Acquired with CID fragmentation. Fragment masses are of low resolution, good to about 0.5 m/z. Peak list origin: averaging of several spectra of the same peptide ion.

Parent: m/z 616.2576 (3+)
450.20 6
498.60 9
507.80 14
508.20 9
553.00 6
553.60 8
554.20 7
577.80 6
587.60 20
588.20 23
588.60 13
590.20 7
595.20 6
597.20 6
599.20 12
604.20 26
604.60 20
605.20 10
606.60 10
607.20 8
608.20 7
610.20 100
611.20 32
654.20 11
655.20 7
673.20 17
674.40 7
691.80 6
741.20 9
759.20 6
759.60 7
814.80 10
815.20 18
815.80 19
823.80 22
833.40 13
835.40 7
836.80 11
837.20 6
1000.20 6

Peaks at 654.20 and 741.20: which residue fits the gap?
The separation is 87.00, consistent with serine (S) at residue mass 87.03.

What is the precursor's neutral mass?
Applying (m/z − 1.00728) × 3 yields 1845.751 Da.

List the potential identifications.
SLEDDIC(+57.02)GDTSGM(+15.99)FQR
Estimated probability: 99%

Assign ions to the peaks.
[(450.20, "y3"), (654.20, "y5"), (741.20, "y6"), (507.80, "y9++"), (587.60, "y10++"), (759.20, "y13++"), (823.80, "y14++"), (673.20, "b6"), (833.40, "b7"), (553.60, "b10++"), (836.80, "b15++"), (814.80, "y14-H2O++"), (610.20, "parent-H2O+++")]

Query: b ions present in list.
b6, b7, b10 and b15.

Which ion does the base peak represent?
It is parent-H2O+++ at m/z 610.20: the whole peptide after loss of water.

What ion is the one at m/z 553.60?
Identity of m/z 553.60: b10++ - the first 10 residues (SLEDDICGDT), charge 2+.